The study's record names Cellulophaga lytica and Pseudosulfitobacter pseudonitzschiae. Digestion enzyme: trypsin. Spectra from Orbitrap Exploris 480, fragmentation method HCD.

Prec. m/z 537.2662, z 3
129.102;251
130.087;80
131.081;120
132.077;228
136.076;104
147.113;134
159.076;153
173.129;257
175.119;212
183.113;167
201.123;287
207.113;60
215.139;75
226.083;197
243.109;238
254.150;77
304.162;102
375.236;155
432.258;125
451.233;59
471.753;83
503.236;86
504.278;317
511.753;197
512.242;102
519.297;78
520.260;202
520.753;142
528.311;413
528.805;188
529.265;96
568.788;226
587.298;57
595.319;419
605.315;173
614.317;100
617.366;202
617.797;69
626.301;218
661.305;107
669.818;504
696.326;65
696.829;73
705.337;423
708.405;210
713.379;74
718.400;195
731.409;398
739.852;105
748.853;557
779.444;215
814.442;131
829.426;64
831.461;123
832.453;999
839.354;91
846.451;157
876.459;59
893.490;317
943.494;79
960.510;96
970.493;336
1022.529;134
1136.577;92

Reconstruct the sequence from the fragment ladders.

Converting the precursor at m/z 537.2662 (3+) to neutral mass gives 1608.777 Da.

y ladder (C-terminus first), start = water + proton (19.018):
y1 175.119: +156.101 = R
y2 304.162: +129.043 = E
y3 432.258: +128.096 = K
y4 595.319: +163.061 = Y
y5 708.405: +113.086 = L/I
y6 779.444: +71.039 = A
y7 893.490: +114.046 = N
y8 1022.529: +129.039 = E
y9 1136.577: +114.048 = N
Last y -> MH+ (whole peptide): 473.21 = residues not identified by this step

Combined: <gap 473.21>NENALYKER. These steps give only the mass of each gap. Any L could be I.

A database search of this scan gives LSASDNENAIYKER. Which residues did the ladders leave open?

Gap 473.21 -> LSASD (473.212)
Whole peptide: calculated 1608.774 Da, measured 1608.777.

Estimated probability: 99%
Ion assignments:
y1 +R: 175.119
y2 +E: 304.162
y3 +K: 432.258
y4 +Y: 595.319
y5 +I: 708.405
y6 +A: 779.444
y7 +N: 893.490
y8 +E: 1022.529
y9 +N: 1136.577
y9^2+: 568.788
y10^2+ +D: 626.301
y11^2+ +S: 669.818
y12^2+ +A: 705.337
y13^2+ +S: 748.853
b2 +LS: 201.123
y7-NH3: 876.459
y10-NH3^2+: 617.797
y11-NH3^2+: 661.305
y12-H2O^2+: 696.326
y12-NH3^2+: 696.829
y13-H2O^2+: 739.852
b2-H2O: 183.113
b3-H2O: 254.150
a2: 173.129
internal SA-CO: 131.081
internal SA: 159.076
Imm-Y: 136.076
Apparently also in the isolation window: NQTNIESIR, charge 2, m/z 537.78; its peaks: b2 243.109, y3 375.236, y4 504.278, y5 617.366, y6 731.409, y7 832.453, y8 960.510